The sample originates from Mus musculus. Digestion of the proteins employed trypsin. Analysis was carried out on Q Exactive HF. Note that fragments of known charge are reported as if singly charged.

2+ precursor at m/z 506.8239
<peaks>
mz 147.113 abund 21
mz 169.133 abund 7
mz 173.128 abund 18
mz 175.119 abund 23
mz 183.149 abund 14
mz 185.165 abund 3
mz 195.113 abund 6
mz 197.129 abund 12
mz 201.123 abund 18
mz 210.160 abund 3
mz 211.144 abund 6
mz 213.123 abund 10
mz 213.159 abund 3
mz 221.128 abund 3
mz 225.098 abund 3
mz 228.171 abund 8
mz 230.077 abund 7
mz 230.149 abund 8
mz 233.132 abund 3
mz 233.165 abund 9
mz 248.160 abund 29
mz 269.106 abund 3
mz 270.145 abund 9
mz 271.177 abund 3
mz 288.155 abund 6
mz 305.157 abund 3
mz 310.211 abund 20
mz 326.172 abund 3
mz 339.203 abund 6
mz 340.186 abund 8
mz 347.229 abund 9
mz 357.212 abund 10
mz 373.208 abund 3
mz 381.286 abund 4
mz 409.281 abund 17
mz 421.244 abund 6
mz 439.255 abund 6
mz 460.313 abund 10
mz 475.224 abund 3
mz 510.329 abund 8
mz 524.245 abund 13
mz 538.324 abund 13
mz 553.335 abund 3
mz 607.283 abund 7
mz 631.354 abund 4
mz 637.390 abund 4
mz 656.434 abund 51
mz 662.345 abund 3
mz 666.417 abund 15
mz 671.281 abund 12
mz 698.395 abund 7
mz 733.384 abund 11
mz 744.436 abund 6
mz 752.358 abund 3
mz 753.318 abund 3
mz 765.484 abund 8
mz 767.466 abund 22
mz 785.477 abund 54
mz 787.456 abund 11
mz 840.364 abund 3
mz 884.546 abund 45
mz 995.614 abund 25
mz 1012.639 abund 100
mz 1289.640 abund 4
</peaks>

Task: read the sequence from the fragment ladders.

Precursor neutral mass is 1011.633 Da (m/z 506.8239, charge state 2+).

y-ion series, C-terminus onward, starting at 19.018 (water plus a proton):
y1 147.113: +128.095 = K
y2 248.160: +101.047 = T
y3 347.229: +99.069 = V
y4 460.313: +113.084 = L/I
y6 656.434: +196.121 = possibly P + V (order not shown)
y7 785.477: +129.043 = E
y8 884.546: +99.069 = V
Subtracting the last y ion from MH+: 128.09 = K

b series, N-terminal residue first, counted from a proton (1.007):
b2 228.171: +227.164 = possibly K + V (order not shown)
b3 357.212: +129.041 = E
b5 553.335: +196.123 = possibly P + V (order not shown)
b6 666.417: +113.082 = L/I
b7 765.484: +99.067 = V
The last b ion falls 229.15 short of MH+ minus water, which corresponds to possibly K + T (order not shown)

What the steps support is KVE{196.123}LVTK; they leave the rest open. I and L are not distinguished.

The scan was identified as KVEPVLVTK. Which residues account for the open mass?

The gap of 196.123 is PV, calculated 196.121.
Whole peptide: calculated 1011.633 Da, measured 1011.633.

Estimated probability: 99%
Explained peaks:
147.11,y1
169.13,internal-PV-CO
173.13,internal-VT-CO
185.17,internal-VL-CO
197.13,internal-PV
201.12,internal-VT
210.16,b2-H2O
211.14,b2-NH3
213.16,internal-VL
228.17,b2
230.15,y2-H2O
248.16,y2
310.21,internal-PVL
326.17,internal-VEP
339.20,b3-H2O
340.19,b3-NH3
347.23,y3
357.21,b3
409.28,internal-PVLV
439.26,internal-EPVL
460.31,y4
510.33,internal-PVLVT
553.34,b5
656.43,y6
666.42,b6
765.48,b7
767.47,y7-H2O
785.48,y7
884.55,y8
1012.64,p